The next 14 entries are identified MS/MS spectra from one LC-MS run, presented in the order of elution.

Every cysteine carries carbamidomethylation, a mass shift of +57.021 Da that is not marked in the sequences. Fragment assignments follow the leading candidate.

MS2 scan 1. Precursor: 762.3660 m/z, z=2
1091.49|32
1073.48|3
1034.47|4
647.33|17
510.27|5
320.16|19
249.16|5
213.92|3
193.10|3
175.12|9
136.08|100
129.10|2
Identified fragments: 175.12 is y1 | 510.27 is y4 | 647.33 is y5 | 1034.47 is y9 | 1091.49 is y10 | 320.16 is b3 | 1073.48 is y10-H2O | 129.10 is a2 | 136.08 is imm(Y)
Best match: VGYIGGTNDHATYR
Chance of being right: 90%
Modifications: none
Calculated mass: 1522.7165 Da
Order taken from the database: V1-Y3, G6-D9, A11-Y13

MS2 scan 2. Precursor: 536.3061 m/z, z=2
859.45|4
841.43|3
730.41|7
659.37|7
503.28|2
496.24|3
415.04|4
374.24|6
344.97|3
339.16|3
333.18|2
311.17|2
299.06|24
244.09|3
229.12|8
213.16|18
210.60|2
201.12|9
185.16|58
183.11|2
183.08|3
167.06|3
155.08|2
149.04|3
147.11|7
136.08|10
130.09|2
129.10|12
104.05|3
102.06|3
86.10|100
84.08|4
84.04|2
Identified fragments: 147.11 is y1 | 374.24 is y3 | 503.28 is y4 | 659.37 is y6 | 730.41 is y7 | 859.45 is y8 | 213.16 is b2 | 129.10 is y1-H2O | 130.09 is y1-NH3 | 841.43 is y8-H2O | 185.16 is a2 | 201.12 is int. VE-CO | 229.12 is int. VE | 244.09 is int. EN | 84.04 is imm(E-H2O) | 84.08 is imm(K-NH3) | 86.10 is imm(L/I) | 102.06 is imm(E)
Best match: LVEAGVENIK
Chance of being right: 99%
Modifications: none
Calculated mass: 1070.5972 Da
Order taken from the database: L1-V2, G5-V6, N8-I9

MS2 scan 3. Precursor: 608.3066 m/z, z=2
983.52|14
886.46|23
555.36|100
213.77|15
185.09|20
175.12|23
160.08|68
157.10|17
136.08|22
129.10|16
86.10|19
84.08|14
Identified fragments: 175.12 is y1 | 555.36 is y5 | 886.46 is y8 | 983.52 is y9 | 157.10 is int. PS-CO | 185.09 is int. PS | 86.10 is imm(L/I)
Best match: MTPSEDPALVR
Chance of being right: 90%
Modifications: none
Calculated mass: 1214.5965 Da
Order taken from the database: M1-T2, S4-D6, P7-V10

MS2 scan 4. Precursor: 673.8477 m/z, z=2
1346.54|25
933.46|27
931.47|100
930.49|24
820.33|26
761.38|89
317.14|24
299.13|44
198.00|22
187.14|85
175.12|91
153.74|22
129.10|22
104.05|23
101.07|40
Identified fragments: 175.12 is y1 | 761.38 is y7 | 931.47 is y9 | 317.14 is b4 | 299.13 is b4-H2O | 101.07 is imm(Q) | 104.05 is imm(M)
Best match: GSATVGIGMGQVNR
Chance of being right: 90%
Modifications: none
Calculated mass: 1345.6772 Da
Order taken from the database: G1-T4, G6-I7, G8-N13

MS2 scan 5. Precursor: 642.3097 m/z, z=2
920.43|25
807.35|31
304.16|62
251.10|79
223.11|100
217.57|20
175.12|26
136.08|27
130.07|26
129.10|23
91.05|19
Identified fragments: 175.12 is y1 | 304.16 is y2 | 807.35 is y7 | 920.43 is y8 | 251.10 is b2 | 223.11 is a2 | 136.08 is imm(Y)
Best match: SYIITATDDER
Chance of being right: 99%
Modifications: none
Calculated mass: 1282.6041 Da
Order taken from the database: S1-Y2, T5-D9

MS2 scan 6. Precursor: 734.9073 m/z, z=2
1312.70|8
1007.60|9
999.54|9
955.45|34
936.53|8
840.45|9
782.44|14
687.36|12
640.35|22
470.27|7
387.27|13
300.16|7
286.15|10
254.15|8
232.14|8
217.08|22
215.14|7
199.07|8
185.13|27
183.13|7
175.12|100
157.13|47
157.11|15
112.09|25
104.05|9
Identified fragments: 175.12 is y1 | 687.36 is y6 | 999.54 is y9 | 1312.70 is y12 | 470.27 is b4 | 782.44 is b7 | 936.53 is b9 | 157.11 is y1-H2O | 286.15 is y2-NH3 | 254.15 is int. PGV | 104.05 is imm(M) | 112.09 is imm(R-NH3)
Best match: RALELQAPGVMQR
Chance of being right: 90%
Modifications: none
Calculated mass: 1467.7980 Da
Order taken from the database: A2-E4, L5-A7, P8-G9, V10-Q12

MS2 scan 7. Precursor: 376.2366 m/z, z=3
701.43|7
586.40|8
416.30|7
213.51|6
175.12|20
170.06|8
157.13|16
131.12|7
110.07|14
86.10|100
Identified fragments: 175.12 is y1 | 416.30 is y3 | 586.40 is y5 | 701.43 is y6 | 86.10 is imm(L/I)
Best match: LQAIDAVLKR
Chance of being right: 90%
Modifications: none
Calculated mass: 1125.6870 Da
Order taken from the database: L1-I4, A6-V7, L8-K9

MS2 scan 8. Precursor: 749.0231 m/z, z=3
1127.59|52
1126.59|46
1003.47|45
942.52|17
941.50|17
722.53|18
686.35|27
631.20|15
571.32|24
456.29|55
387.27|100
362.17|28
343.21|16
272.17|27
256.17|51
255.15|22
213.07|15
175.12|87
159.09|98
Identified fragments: 175.12 is y1 | 272.17 is y2 | 343.21 is y3 | 456.29 is y4 | 571.32 is y5 | 686.35 is y6 | 1003.47 is b9 | 255.15 is y2-NH3
Best match: TSTVVRDEDVEDAAADDIAPR
Chance of being right: 90%
Modifications: none
Calculated mass: 2244.0506 Da
Order taken from the database: T1-D9, V10-A15

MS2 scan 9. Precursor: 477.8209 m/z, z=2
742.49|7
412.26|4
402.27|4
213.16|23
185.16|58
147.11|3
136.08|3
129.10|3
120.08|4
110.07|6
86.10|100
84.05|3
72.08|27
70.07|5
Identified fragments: 147.11 is y1 | 402.27 is y4 | 742.49 is y7 | 213.16 is b2 | 129.10 is y1-H2O | 185.16 is a2 | 412.26 is int. LVQA | 72.08 is imm(V) | 84.05 is imm(Q-NH3) | 86.10 is imm(L/I)
Best match: IVLVQALAK
Chance of being right: 90%
Modifications: none
Calculated mass: 953.6274 Da
Order taken from the database: I1-V2, L3-Q5, A6-A8

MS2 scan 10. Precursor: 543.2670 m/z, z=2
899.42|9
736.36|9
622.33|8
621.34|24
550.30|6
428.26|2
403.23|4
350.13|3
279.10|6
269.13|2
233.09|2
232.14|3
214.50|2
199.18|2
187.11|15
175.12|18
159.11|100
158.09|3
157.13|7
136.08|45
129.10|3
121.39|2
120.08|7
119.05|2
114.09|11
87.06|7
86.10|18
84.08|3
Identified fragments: 175.12 is y1 | 403.23 is y3 | 550.30 is y4 | 621.34 is y5 | 736.36 is y6 | 899.42 is y7 | 187.11 is b2 | 158.09 is y1-NH3 | 159.11 is a2 | 279.10 is int. YD | 350.13 is int. YDA | 120.08 is imm(F) | 136.08 is imm(Y)
Best match: SVYDAFVER
Chance of being right: 99%
Modifications: none
Calculated mass: 1084.5189 Da
Order taken from the database: S1-V2, V7-E8

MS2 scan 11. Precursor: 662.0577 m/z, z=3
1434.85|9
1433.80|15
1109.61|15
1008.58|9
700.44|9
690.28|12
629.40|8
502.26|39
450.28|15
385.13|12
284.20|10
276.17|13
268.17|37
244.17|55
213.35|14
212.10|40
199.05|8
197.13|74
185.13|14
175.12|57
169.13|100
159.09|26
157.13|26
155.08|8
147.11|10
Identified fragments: 175.12 is y1 | 450.28 is y3 | 1008.58 is y8 | 1109.61 is y9 | 1433.80 is y12 | 197.13 is b2 | 169.13 is a2 | 157.13 is int. AI-CO | 185.13 is int. AI | 212.10 is int. PN | 268.17 is int. PVA | 284.20 is int. VAI
Best match: VPVAIAPNLTTTLKDFKR
Chance of being right: 90%
Modifications: none
Calculated mass: 1983.1517 Da
Order taken from the database: V1-P2, V3-A6, P7-L9, T11-D15, F16-K17

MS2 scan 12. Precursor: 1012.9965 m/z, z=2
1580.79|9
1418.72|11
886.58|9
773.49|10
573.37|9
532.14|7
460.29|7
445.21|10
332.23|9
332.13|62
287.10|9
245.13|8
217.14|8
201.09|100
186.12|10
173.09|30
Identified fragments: 332.23 is y3 | 460.29 is y4 | 573.37 is y5 | 773.49 is y7 | 886.58 is y8 | 1580.79 is y14 | 201.09 is b2 | 332.13 is b3 | 445.21 is b4 | 173.09 is a2 | 186.12 is int. GK | 217.14 is int. ML-CO | 245.13 is int. ML
Best match: AEMLYDDDADLSIIQGKK
Chance of being right: 90%
Modifications: none
Calculated mass: 2023.9772 Da
Order taken from the database: A1-E2, Y5-D10, S12-I13, G16-K18

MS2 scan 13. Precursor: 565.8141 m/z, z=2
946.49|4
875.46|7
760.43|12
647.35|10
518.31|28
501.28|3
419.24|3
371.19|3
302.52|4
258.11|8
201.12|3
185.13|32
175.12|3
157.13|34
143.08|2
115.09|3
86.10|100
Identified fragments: 518.31 is y4 | 647.35 is y5 | 760.43 is y6 | 875.46 is y7 | 946.49 is y8 | 185.13 is b2 | 371.19 is b4 | 501.28 is y4-NH3 | 157.13 is a2 | 115.09 is int. AA-CO | 143.08 is int. AA | 258.11 is int. AAD | 86.10 is imm(L/I)
Best match: LAADLEPFRV
Chance of being right: 99%
Modifications: none
Calculated mass: 1129.6132 Da
Order taken from the database: L1-A2, P7-V10

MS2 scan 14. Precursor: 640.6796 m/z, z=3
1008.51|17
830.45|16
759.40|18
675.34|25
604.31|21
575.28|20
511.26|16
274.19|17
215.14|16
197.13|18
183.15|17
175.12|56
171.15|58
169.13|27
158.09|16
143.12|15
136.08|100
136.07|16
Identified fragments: 175.12 is y1 | 274.19 is y2 | 604.31 is y5 | 675.34 is y6 | 1008.51 is y9 | 215.14 is b2 | 158.09 is y1-NH3 | 197.13 is b2-H2O | 136.08 is imm(Y)
Best match: ITALTNNIAYAVASNEVR
Chance of being right: 90%
Modifications: none
Calculated mass: 1919.0112 Da
Order taken from the database: I1-T2, A3-A9, Y10-V12, S14-E16

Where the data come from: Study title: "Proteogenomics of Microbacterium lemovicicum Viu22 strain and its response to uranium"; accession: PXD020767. The sample derives from Microbacterium sp. LEw-1055. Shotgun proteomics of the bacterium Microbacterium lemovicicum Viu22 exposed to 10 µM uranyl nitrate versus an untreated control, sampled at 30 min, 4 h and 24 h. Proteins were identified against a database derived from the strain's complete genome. Sample details: strain: Viu22. Proteins were subjected to digestion with trypsin. Instrument | Q Exactive HF.